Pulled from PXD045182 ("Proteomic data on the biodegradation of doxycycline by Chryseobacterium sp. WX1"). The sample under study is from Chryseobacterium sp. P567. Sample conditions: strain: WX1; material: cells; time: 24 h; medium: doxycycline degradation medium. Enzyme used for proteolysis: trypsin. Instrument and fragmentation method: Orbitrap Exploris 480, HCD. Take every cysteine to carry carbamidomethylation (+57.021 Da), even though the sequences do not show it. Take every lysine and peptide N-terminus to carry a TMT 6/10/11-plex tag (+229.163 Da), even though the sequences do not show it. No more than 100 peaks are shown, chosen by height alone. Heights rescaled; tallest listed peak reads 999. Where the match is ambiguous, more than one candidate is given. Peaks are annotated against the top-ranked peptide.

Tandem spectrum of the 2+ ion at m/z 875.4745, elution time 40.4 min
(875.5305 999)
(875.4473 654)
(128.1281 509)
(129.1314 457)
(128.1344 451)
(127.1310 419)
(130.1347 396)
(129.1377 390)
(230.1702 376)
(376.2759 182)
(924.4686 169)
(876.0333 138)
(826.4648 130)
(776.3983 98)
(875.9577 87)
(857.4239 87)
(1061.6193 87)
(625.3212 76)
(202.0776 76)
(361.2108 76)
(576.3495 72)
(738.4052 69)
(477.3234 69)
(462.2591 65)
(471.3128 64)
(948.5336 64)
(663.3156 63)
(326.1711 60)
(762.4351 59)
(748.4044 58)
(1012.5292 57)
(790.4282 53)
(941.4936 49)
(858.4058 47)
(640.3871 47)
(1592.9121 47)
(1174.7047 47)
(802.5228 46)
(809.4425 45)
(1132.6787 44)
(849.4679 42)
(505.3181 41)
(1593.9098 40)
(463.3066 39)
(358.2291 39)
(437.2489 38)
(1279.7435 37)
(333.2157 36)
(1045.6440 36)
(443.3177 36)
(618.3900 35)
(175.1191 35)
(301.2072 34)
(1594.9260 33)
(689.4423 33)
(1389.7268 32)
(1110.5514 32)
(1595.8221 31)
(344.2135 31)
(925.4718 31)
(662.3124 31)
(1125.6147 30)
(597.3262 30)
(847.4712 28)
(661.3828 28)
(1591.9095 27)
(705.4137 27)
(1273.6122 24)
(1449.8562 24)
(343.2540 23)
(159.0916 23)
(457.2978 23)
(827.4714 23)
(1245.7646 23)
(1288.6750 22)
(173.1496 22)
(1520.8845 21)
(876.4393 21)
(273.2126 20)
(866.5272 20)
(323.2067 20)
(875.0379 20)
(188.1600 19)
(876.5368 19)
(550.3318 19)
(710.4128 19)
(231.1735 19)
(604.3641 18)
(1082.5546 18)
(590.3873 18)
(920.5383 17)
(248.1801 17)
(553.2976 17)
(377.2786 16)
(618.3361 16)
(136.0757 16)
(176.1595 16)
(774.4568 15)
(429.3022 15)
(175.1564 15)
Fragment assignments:
mz,ion
127.1310,reporter
128.1281,reporter
128.1344,reporter
129.1314,reporter
129.1377,reporter
130.1347,reporter
136.0757,imm Y
159.0916,imm W
230.1702,whole tag
231.1735,whole tag+i
333.2157,a1
361.2108,b1
376.2759,y1
377.2786,y1+i
462.2591,b2
477.3234,y2
597.3262,a3
625.3212,b3
640.3871,y3
710.4128,a4
738.4052,b4
809.4425,b5
826.4648,y4
827.4714,y4+i
924.4686,b6
925.4718,b6+i
941.4936,y5
1012.5292,y6
1082.5546,a7
1110.5514,b7
1125.6147,y7
1273.6122,b8
1288.6750,y8
1389.7268,y9
First choice: MTYLADWYTK (90%)
Modified residues: only the fixed ones
Elemental formula: C77[13C]8H126N14[15N]2O21S
Monoisotopic mass: 1748.9213 Da
Share of listed intensity explained: 52%
Cleavages seen: 9 of 9
Cleavage: one end was not made by the enzyme